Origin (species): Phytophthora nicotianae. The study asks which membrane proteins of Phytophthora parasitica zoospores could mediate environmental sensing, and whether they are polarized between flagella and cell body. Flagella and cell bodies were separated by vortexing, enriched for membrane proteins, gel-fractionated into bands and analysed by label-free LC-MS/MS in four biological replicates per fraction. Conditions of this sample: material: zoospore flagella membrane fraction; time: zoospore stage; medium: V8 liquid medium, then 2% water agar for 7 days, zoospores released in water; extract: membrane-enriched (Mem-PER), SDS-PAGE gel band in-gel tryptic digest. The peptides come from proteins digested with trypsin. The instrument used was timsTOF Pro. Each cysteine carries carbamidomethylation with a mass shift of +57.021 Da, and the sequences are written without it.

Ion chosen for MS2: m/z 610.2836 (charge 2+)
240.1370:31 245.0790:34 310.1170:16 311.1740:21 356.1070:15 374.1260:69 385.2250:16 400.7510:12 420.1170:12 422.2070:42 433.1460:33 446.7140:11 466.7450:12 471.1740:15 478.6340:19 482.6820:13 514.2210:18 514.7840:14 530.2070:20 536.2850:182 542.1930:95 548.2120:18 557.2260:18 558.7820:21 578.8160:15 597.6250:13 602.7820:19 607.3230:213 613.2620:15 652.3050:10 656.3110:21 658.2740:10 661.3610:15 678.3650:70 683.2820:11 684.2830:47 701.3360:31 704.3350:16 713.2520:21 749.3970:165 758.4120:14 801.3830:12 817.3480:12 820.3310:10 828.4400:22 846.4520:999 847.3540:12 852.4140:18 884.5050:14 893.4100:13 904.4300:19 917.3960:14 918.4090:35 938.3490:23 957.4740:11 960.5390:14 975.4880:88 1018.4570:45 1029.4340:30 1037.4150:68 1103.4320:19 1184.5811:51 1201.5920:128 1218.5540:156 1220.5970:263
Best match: DEEPAAAPYTR
Estimated confidence: secure, 99%
PTMs: none
Molecular formula: C52H78N14O20
Calculated monoisotopic mass: 1218.5517 Da
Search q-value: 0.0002
Measured neutral mass: 1218.553 Da
Labelled peaks: internal PAA (240.1370), b2 (245.0790), internal PAAA (311.1740), b3-H2O (356.1070), b3 (374.1260), y3-NH3 (422.2070), b4 (471.1740), y4 (536.2850), y5 (607.3230), y6 (678.3650), b7 (684.2830), y7 (749.3970), y8-H2O (828.4400), y8 (846.4520), y9-H2O (957.4740), y9 (975.4880)